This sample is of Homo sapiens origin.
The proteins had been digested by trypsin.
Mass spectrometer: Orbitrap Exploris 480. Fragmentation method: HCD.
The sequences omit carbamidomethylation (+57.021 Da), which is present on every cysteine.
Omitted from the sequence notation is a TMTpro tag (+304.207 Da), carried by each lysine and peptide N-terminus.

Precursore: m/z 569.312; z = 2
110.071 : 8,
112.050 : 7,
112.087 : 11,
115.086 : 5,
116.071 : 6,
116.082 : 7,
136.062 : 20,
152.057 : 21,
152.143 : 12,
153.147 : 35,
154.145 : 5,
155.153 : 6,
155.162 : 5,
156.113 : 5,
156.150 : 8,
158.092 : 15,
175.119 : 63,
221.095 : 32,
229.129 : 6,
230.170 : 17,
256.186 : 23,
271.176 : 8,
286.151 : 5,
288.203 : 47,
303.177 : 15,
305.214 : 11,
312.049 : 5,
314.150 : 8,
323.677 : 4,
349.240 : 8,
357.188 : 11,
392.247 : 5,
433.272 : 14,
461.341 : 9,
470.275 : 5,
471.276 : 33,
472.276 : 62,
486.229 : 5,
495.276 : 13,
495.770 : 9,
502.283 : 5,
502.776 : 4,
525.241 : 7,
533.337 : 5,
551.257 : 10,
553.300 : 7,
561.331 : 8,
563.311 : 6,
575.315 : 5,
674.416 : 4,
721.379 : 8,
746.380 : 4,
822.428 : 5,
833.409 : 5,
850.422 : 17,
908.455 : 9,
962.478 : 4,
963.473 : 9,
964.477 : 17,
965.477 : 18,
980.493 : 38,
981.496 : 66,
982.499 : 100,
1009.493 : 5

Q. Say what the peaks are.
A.
175.119 y1
288.203 y2
575.315 y5
746.380 y7
392.247 b1
563.311 b3
721.379 b5
850.422 b6
158.092 y1-NH3
271.176 y2-NH3
822.428 a6
112.087 immonium R-NH3
305.214 tag ion

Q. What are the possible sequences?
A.
* SGNTGELR | near certain, 99%

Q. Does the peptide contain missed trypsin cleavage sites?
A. No, none.

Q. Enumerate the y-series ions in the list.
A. y1, y2, y5 and y7.